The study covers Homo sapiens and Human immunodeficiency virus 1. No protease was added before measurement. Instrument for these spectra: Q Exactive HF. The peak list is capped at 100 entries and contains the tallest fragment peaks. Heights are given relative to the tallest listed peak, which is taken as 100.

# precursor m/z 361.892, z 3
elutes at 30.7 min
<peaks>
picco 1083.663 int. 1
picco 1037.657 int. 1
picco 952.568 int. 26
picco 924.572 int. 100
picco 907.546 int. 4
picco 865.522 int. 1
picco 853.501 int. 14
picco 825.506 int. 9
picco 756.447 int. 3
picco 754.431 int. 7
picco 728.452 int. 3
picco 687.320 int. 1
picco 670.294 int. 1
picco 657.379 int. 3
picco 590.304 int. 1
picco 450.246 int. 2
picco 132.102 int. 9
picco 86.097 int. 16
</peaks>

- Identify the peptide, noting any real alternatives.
  1) RSKERVPVL (99%)

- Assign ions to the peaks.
  924.572 a8 | 952.568 b8 | 86.097 Imm-L/I | 853.501 b7 | 132.102 y1 | 825.506 a7 | 756.447 b6 | 728.452 a6 | 657.379 b5 | 1083.663 p